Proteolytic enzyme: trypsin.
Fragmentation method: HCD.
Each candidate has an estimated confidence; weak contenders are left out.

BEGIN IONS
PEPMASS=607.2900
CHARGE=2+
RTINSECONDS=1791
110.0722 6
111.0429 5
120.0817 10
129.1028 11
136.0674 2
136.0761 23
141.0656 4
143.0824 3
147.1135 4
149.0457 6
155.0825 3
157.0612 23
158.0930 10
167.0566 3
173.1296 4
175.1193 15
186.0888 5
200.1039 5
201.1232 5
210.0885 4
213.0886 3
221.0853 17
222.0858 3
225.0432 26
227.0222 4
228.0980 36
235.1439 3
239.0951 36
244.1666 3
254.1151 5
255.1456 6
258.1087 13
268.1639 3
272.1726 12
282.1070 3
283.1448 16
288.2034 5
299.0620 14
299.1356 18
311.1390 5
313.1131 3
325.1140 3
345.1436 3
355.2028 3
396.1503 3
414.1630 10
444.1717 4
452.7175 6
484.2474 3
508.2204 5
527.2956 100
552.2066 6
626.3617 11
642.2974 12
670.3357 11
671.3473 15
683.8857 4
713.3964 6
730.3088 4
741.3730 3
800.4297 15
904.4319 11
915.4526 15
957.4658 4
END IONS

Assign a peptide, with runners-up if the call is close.
[Acetyl]-NAADSSVPSAPR [high]

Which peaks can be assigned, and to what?
527.2956 (y5), 228.0980 (b2), 157.0612 (b1), 299.1356 (b3), 800.4297 (y8), 915.4526 (y9), 175.1193 (y1), 258.1087 (internal AAD), 272.1726 (y2), 626.3617 (y6), 414.1630 (b4), 158.0930 (y1-NH3), 255.1456 (y2-NH3), 713.3964 (y7), 200.1039 (a2), 210.0885 (b2-H2O), 396.1503 (b4-H2O), 282.1070 (b3-NH3), 143.0824 (internal AA), 345.1436 (internal AADS)

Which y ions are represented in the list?
y1, y2, y5, y6, y7, y8 and y9.